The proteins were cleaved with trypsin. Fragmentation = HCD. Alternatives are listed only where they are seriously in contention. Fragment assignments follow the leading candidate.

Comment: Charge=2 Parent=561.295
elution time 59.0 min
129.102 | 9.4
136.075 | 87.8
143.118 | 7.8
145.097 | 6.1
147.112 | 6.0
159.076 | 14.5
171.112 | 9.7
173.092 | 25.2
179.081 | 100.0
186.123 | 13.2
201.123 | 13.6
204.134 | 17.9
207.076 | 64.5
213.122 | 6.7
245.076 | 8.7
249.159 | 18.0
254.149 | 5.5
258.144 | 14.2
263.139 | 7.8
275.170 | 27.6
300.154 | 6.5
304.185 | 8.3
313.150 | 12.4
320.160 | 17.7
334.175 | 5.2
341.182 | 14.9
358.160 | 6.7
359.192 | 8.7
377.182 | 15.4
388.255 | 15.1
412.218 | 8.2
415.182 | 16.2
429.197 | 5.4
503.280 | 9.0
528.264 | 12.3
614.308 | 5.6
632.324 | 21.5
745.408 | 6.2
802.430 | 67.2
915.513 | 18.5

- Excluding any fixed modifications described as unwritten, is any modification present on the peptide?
  Yes, the peptide bears carbamylation on the N-terminus.

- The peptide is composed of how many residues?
  Its length is 10 residues.

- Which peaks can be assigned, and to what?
  y1-H2O = 129.10 | imm(Y) = 136.08 | internal LG-CO = 143.12 | y1 = 147.11 | internal LG = 171.11 | a1 = 179.08 | y2-H2O = 186.12 | y2 = 204.13 | b1 = 207.08 | internal ED = 245.08 | y3-NH3 = 258.14 | y3 = 275.17 | internal GIE = 300.15 | b2 = 320.16 | internal IED = 358.16 | b3 = 377.18 | y4 = 388.26 | internal GIED = 415.18 | internal EDLA = 429.20 | y5 = 503.28 | y6-H2O = 614.31 | y6 = 632.32 | y7 = 745.41 | y8 = 802.43 | y9 = 915.51

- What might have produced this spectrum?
  (+43.01)-YLGIEDLAGK (prob. 0.99)

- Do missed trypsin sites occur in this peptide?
  None.